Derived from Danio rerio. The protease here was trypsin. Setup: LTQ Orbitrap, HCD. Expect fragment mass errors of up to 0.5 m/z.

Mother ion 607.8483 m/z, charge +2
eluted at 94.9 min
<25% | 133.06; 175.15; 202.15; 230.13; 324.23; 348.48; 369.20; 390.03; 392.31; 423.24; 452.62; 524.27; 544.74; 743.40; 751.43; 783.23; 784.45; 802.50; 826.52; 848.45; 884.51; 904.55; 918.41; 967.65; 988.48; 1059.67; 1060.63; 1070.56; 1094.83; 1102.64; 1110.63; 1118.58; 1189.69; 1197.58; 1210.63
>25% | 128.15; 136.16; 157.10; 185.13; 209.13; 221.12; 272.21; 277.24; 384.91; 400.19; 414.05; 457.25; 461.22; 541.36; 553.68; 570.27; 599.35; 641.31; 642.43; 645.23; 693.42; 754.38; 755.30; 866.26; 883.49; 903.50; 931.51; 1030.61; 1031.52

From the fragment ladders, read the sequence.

The 2+ precursor at m/z 607.8483 corresponds to a neutral mass of 1213.682 Da.

Take water plus a proton (19.018) as the start and read the y series from the C-terminus:
y1 175.15: +156.13 = R
y2 272.21: +97.06 = P
y3 400.19: +127.98 = K/Q
y4 457.25: +57.06 = G
y5 570.27: +113.02 = L/I
y6 641.31: +71.04 = A
y7 754.38: +113.07 = L/I
y8 883.49: +129.11 = E
y9 1030.61: +147.12 = F
The gap from the last y ion to the whole peptide (MH+) is 184.08, which corresponds to a gap (could be A + L/I, or P + S, in either order)

b ions in order from the N-terminus, measured from a proton (1.007):
b2 185.13: +184.12 = a gap (could be A + L/I, or P + S, in either order)
b4 461.22: +276.09 = a gap (could be E + F, or E + M(+15.99), or L/I + Y, in either order)
b6 645.23: +184.01 = a gap (could be A + L/I, or P + S, in either order)

Sequence with mass gaps: <gap 184.12>FELALG(K/Q)PR. Any L could be I.

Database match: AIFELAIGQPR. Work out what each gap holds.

184.12 = AI (calculated 184.121)
Calculated mass 1213.682 Da; observed 1213.682 Da.

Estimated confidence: very high, 99%
Peak assignments: 157.10 (a2 or y1-H2O), 175.15 (y1), 185.13 (b2), 272.21 (y2), 400.19 (y3), 457.25 (y4), 461.22 (b4), 570.27 (y5), 641.31 (y6), 642.43 (y6 M+1), 645.23 (b6), 754.38 (y7), 755.30 (y7 M+1), 883.49 (y8), 884.51 (y8 M+1), 1030.61 (y9), 1031.52 (y9 M+1)